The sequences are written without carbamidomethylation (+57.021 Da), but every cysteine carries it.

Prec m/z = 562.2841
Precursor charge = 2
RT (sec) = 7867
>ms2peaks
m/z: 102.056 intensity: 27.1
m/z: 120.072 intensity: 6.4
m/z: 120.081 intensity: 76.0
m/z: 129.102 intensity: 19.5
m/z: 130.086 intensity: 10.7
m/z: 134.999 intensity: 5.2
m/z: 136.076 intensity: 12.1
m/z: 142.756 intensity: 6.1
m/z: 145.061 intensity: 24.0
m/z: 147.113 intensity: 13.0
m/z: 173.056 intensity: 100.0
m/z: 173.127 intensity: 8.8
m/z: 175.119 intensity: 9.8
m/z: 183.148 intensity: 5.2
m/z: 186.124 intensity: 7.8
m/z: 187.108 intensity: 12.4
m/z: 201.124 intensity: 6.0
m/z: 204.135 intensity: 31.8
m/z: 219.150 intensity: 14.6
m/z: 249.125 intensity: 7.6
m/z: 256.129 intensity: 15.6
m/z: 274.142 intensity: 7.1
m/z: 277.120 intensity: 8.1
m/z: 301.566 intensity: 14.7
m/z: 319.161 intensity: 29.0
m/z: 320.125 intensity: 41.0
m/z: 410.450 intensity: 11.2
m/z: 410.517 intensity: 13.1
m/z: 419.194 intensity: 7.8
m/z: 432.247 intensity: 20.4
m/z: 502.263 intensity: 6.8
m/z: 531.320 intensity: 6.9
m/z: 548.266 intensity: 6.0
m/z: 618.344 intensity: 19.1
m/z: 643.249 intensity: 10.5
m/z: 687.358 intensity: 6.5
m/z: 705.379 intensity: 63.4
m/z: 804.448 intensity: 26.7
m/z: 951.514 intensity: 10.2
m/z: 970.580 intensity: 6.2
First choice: (carb)-EFVSSVLDGK
Conf.: 0.90
PTMs: carbamylation on the N-terminus | Elemental formula: C49H78N12O18 | Calculated monoisotopic mass: 1122.5557 Da | Share of listed intensity explained: 78% | Cleavages seen: 9 of 9 | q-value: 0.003 | Source protein: Protein disulfide-isomerase (DPMN_032325, A0A9D4M3R1) | Residues whose order the peaks leave open: none
Peak identities:
- 102.056: Imm-E
- 120.081: Imm-F
- 129.102: y(1)-H2O
- 130.086: y(1)-NH3
- 145.061: a(1)
- 147.113: y(1)
- 173.056: b(1)
- 186.124: y(2)-H2O
- 187.108: y(2)-NH3
- 204.135: y(2)
- 256.129: internal VSS-H2O
- 274.142: internal VSS
- 319.161: y(3)
- 320.125: b(2)
- 419.194: b(3)
- 432.247: y(4)
- 531.320: y(5)
- 618.344: y(6)
- 705.379: y(7)
- 804.448: y(8)
- 951.514: y(9)

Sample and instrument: The biological material was derived from Dreissena rostriformis bugensis. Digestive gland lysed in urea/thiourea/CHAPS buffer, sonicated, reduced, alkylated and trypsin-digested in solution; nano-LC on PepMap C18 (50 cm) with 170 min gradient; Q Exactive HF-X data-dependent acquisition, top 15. The sample: material: digestive gland. Proteins were cut into peptides with trypsin. Instrument for these spectra: Q Exactive HF-X.